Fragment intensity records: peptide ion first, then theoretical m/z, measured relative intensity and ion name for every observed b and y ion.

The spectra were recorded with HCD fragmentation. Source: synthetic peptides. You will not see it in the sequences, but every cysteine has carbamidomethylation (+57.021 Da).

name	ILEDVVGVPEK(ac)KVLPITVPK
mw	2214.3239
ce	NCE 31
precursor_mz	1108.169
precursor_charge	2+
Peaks
1390.87 <100> (y12)
244.17 <63> (y2)
654.42 <31> (y6)
471.24 <22> (b4)
570.31 <22> (b5)
1546.96 <22> (y14)
726.40 <21> (b7)
695.94 <19> (y12 2+)
227.18 <16> (b2)
767.50 <13> (y7)
669.38 <12> (b6)
825.47 <12> (b8)
1561.92 <7> (b14)
356.22 <6> (b3)
994.67 <6> (y9)
1646.03 <6> (y15)
147.11 <5> (y1)
773.98 <5> (y14 2+)
866.57 <5> (y8)
1489.94 <5> (y13)
823.52 <4> (y15 2+)

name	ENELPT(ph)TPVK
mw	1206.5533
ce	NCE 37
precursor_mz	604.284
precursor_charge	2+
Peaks
343.23 <100> (y3)
244.09 <73> (b2)
373.14 <55> (b3)
147.11 <34> (y1)
444.28 <26> (y4)
361.68 <19> (y6 2+)
722.35 <7> (y6)
246.18 <5> (y2)

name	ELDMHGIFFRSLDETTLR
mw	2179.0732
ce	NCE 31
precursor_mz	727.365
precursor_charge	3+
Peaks
777.92 <100> (y13 2+)
846.45 <56> (y14 2+)
969.48 <32> (y16 2+)
619.34 <23> (y5)
692.86 <19> (y11 2+)
911.97 <17> (y15 2+)
358.16 <13> (b3)
847.45 <13> (y7)
175.12 <10> (y1)
749.41 <10> (y12 2+)
934.48 <6> (y8)
734.37 <5> (y6)
243.13 <4> (b2)
490.30 <4> (y4)
626.26 <4> (b5)
545.80 <3> (y9 2+)
683.28 <3> (b6)
796.37 <3> (b7)
288.20 <2> (y2)
781.38 <2> (b13 2+)

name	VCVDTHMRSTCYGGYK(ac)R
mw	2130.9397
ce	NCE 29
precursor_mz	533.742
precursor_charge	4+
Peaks
678.30 <100> (y16 3+)
622.33 <57> (y5)
624.95 <43> (y15 3+)
887.39 <42> (y14 2+)
565.31 <30> (y4)
260.11 <25> (b2)
710.83 <24> (y11 2+)
553.59 <23> (y13 3+)
674.28 <18> (b11 2+)
779.36 <17> (y12 2+)
829.88 <15> (y13 2+)
785.39 <13> (y6)
508.29 <11> (y3)
345.22 <10> (y2)
645.31 <10> (y10 2+)
519.91 <9> (y12 3+)
591.93 <8> (y14 3+)
175.12 <7> (y1)
449.86 <7> (b11 3+)
254.65 <5> (y3 2+)
283.16 <2> (y4 2+)
311.67 <2> (y5 2+)
473.22 <2> (y7 2+)
474.20 <2> (b4)
523.22 <2> (b13 3+)
594.27 <2> (b10 2+)
945.42 <2> (y7)